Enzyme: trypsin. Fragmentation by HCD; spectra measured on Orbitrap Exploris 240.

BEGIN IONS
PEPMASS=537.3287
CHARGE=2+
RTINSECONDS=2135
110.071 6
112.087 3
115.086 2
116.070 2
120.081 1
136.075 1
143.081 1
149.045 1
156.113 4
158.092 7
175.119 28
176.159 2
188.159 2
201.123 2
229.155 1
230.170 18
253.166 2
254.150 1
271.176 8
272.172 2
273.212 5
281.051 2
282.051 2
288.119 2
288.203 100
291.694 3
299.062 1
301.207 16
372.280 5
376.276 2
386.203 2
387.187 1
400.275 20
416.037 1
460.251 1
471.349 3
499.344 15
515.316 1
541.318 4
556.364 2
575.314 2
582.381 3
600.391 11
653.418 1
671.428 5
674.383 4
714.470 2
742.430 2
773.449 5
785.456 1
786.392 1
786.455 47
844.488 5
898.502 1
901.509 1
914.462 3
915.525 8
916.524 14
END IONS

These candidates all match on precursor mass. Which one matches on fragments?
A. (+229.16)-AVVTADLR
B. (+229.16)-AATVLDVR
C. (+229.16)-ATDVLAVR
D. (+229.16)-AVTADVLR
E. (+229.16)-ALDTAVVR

Choice A, (+229.16)-AVVTADLR. b and y ions matched to peaks: 11 for A, 3 for B, 3 for C, 7 for D and 3 for E.

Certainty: near certain, 99%
Peaks accounted for: 288.203 y2, 786.455 b6, 175.119 y1, 400.275 b2, 230.170 intact tag, 301.207 b1, 499.344 b3, 600.391 b4, 271.176 y2-NH3, 158.092 y1-NH3, 773.449 y7, 671.428 b5, 372.280 a2, 273.212 a1, 674.383 y6, 112.087 imm R-NH3, 471.349 a3, 582.381 b4-H2O, 386.203 y3-NH3, 201.123 internal VT, 575.314 y5, 288.119 internal TAD, 653.418 b5-H2O, 387.187 internal VTAD